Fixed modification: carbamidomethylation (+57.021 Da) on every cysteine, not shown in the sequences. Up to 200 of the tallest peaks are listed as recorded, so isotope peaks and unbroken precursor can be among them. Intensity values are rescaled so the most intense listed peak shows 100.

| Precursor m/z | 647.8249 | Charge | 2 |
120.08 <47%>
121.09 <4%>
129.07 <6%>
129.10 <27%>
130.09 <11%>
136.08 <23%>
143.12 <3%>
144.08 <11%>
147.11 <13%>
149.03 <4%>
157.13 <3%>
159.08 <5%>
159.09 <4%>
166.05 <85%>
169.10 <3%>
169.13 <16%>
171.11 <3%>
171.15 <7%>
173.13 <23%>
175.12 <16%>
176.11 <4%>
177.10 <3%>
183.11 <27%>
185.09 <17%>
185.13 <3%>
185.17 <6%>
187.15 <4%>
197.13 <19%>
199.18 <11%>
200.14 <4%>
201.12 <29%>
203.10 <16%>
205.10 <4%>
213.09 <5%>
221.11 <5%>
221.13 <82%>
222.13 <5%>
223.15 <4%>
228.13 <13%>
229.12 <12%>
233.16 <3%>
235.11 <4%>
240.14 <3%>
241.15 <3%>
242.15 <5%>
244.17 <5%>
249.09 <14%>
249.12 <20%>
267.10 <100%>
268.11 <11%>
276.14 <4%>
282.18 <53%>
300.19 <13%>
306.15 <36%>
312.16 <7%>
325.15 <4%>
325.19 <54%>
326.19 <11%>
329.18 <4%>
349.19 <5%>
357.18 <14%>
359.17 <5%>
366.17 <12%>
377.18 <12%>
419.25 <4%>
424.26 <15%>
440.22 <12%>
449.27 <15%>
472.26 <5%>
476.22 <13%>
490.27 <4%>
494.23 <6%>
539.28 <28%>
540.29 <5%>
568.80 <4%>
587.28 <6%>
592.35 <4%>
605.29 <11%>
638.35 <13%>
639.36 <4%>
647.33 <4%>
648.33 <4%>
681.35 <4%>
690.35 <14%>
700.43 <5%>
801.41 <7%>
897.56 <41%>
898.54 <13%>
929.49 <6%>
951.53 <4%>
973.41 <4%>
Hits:
- TFGALDPVQVTM[Oxidation] (high)
Mods: oxidation on M12; Elemental formula: C57H91N13O19S; Mass error: +6.0 ppm; Share of listed intensity explained: 67%; Cleavages seen: 9 of 11; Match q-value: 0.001; Peptide ends: one end was not made by the enzyme
Peak assignments:
- immonium F, 120.08
- immonium F M+1, 121.09
- internal GA, 129.07
- internal AL-CO, 157.13
- y1, 166.05
- internal PV-CO, 169.13
- internal VT-CO, 173.13
- internal FG-CO, 177.10
- internal VT-H2O, 183.11
- internal DP-CO, 185.09
- internal AL, 185.13
- internal PV, 197.13
- internal VQ-CO, 200.14
- internal VT, 201.12
- y2-CH4SO, 203.10
- internal FG, 205.10
- internal DP, 213.09
- a2, 221.13
- a2 M+1, 222.13
- internal VQ, 228.13
- internal LD, 229.12
- internal GAL, 242.15
- y2-H2O, 249.09
- b2, 249.12
- y2, 267.10
- y2 M+1, 268.11
- internal FGA, 276.14
- b3, 306.15
- internal DPV, 312.16
- internal PVQ, 325.19
- internal PVQ M+1, 326.19
- internal QVT, 329.18
- a4, 349.19
- internal GALD, 357.18
- b4-H2O, 359.17
- y3, 366.17
- b4, 377.18
- internal PVQV, 424.26
- internal DPVQ, 440.22
- b5-H2O, 472.26
- y4-H2O, 476.22
- b5, 490.27
- y4, 494.23
- b6-H2O, 587.28
- b6, 605.29
- y6, 690.35
- b8, 801.41
- b9, 929.49

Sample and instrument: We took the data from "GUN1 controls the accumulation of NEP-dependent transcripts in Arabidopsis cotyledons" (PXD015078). Sample organism: Arabidopsis thaliana. The digesting enzyme was trypsin. Instrument used: Q Exactive.